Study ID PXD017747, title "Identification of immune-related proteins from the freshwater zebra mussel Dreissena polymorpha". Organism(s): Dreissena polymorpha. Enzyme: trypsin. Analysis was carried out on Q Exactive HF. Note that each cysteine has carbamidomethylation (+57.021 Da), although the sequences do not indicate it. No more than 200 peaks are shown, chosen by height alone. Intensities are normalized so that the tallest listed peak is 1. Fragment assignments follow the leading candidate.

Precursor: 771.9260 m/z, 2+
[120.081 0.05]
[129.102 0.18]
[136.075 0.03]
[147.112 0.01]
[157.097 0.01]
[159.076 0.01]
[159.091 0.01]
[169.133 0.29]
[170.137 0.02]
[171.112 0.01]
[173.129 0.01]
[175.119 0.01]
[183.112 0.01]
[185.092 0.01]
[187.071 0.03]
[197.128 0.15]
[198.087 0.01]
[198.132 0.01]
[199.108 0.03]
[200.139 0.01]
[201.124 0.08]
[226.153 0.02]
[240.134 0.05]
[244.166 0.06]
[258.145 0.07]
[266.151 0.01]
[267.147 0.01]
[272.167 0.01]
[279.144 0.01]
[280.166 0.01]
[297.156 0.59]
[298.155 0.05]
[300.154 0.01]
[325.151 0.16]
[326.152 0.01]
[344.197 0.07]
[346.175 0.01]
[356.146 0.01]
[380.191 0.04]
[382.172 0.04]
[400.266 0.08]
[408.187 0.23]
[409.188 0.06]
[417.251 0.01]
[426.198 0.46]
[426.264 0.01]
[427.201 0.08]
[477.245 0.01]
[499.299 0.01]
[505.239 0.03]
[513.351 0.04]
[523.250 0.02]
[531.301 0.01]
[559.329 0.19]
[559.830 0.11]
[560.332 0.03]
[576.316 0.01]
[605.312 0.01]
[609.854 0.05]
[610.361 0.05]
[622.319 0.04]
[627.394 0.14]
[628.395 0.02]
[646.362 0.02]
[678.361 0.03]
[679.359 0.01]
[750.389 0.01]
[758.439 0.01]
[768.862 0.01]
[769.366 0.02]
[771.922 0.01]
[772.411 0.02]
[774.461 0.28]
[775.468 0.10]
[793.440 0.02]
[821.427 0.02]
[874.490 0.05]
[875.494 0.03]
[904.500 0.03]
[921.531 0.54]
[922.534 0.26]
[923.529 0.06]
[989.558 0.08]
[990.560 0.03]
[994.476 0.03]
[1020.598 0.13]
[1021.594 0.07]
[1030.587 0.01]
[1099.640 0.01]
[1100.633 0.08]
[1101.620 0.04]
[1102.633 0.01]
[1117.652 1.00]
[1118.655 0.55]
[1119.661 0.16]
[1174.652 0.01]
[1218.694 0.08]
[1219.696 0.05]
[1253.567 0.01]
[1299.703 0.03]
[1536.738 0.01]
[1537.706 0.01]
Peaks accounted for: y1 +K = 147.11, y2 +P = 244.17, y3 +R = 400.27, y4 +I = 513.35, y5 +N = 627.39, y6 +F = 774.46, y7 +F = 921.53, y8 +V = 1020.60, y9 +P = 1117.65, y9^2+ = 559.33, y10 +T = 1218.69, y10^2+ = 609.85, b4 = 325.15, b5 +T = 426.20, b6 +P = 523.25, b7 +V = 622.32, y1-18 = 129.10, y2-18 = 226.15, y7-17 = 904.50, y9-17 = 1100.63, b5-18 = 408.19, b6-18 = 505.24, a3 = 198.09, a4 = 297.16, p^2+ = 771.92, int GV = 157.10, int PV-28 = 169.13, int TP-28 = 171.11, int VT-28 = 173.13, int VT-18 = 183.11, int PV = 197.13, int TP = 199.11, int VT = 201.12, int GVT-18 = 240.13, int GVT = 258.15, int PVF = 344.20, int FFN = 409.19, int FNIR = 531.30, int PVFFN = 605.31, immonium F = 120.08, int PV-28 M+1 = 170.14, int PV M+1 = 198.13, b4 M+1 = 326.15, b5 M+1 = 427.20, y9^2+ M+1 = 559.83, y9^2+ M+2 = 560.33, y10^2+ M+1 = 610.36, y5 M+1 = 628.40, y6 M+1 = 775.47, y7 M+1 = 922.53, y7 M+2 = 923.53, y8 M+1 = 1021.59, y9 M+1 = 1118.66, y9 M+2 = 1119.66, y10 M+1 = 1219.70
Best hit: (pyro)-QGGVTPVFFNIRPK
Confidence: 99%
Modified residues: cyclisation to pyroglutamate on the N-terminus; Chemical formula: C73H111N19O18; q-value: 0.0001; Taxon: Dreissena polymorpha; Neutral mass: 1541.837 Da; Residues the ladder does not order: Q1-V4